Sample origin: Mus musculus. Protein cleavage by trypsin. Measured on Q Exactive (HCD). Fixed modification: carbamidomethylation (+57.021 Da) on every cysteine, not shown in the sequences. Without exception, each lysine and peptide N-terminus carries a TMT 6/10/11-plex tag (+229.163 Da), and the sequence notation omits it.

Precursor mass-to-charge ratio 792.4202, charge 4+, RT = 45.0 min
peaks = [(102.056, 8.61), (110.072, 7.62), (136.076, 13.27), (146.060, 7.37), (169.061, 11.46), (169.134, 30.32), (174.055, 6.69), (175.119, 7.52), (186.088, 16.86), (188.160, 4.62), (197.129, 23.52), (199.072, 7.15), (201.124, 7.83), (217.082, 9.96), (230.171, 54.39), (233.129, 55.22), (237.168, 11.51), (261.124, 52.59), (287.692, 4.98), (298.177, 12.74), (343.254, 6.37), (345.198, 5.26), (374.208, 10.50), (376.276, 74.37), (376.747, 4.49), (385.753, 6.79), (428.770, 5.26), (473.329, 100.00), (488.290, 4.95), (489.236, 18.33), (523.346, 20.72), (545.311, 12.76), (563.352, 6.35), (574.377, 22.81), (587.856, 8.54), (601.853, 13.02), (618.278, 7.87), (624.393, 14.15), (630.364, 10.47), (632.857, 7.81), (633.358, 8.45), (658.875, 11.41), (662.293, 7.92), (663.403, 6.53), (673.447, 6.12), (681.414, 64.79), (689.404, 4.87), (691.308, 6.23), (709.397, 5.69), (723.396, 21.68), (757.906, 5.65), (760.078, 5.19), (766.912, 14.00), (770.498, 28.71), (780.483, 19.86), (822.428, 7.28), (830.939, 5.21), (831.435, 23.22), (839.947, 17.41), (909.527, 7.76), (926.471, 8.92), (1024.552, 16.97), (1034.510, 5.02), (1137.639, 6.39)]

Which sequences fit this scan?
VKCENLGGESEW(+3.99)SEISEPVTPK [0.90]

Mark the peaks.
102.056 [E immonium] | 230.171 [tag ion] | 237.168 [y2²⁺] | 287.692 [y3²⁺] | 298.177 [PVT internal] | 376.276 [y1] | 376.747 [y5-H2O²⁺] | 385.753 [y5²⁺] | 473.329 [y2] | 488.290 [b4²⁺] | 545.311 [b5²⁺] | 574.377 [y3] | 601.853 [b6²⁺] | 630.364 [b7²⁺] | 658.875 [b8²⁺] | 673.447 [y4] | 723.396 [b9²⁺] | 757.906 [b10-H2O²⁺] | 766.912 [b10²⁺] | 770.498 [y5] | 822.428 [b11-H2O²⁺] | 831.435 [b11²⁺] | 926.471 [b12²⁺] | 1034.510 [b14²⁺]